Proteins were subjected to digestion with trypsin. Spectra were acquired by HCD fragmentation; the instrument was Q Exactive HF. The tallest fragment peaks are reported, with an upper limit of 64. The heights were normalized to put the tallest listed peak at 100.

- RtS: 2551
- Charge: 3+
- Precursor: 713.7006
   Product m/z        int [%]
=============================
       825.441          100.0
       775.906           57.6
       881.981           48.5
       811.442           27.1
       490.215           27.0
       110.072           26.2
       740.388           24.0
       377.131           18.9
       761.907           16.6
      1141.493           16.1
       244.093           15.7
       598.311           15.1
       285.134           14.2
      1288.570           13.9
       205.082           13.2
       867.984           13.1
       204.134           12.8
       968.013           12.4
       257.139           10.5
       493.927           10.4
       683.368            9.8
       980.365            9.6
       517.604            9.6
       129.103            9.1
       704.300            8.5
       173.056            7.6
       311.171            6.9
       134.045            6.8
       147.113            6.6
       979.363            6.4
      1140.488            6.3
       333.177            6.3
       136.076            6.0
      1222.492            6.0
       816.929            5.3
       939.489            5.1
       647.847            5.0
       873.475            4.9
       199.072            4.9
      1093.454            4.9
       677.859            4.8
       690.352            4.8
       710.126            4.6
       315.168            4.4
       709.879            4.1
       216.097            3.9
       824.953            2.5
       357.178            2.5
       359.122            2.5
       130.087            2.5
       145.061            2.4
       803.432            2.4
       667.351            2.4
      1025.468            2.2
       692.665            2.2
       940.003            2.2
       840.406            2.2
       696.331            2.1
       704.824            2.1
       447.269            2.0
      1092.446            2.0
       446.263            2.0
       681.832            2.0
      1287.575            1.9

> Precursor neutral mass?
2138.080 Da, i.e. (m/z − 1.00728) × 3.

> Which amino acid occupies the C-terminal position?
Aspartate (D).

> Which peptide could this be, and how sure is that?
KPRPTRAEGSDVANAVLDGAD 0.99

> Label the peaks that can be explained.
y1+ 134.05, int(GS) 145.06, int(DG) 173.06, y2+ 205.08, y3-H2O+ 244.09, int(LDGA) 357.18, y4-H2O+ 359.12, y4+ 377.13, y5+ 490.22, b11++ 598.31, b12++ 647.85, b13++ 683.37, b14++ 740.39, b15++ 775.91, b16-NH3++ 816.93, b16++ 825.44, b17-NH3++ 873.48, b17++ 881.98, b18++ 939.49, b19++ 968.01

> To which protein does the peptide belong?
Pyruvate kinase PKM (Pkm, P52480), residues 337 to 357.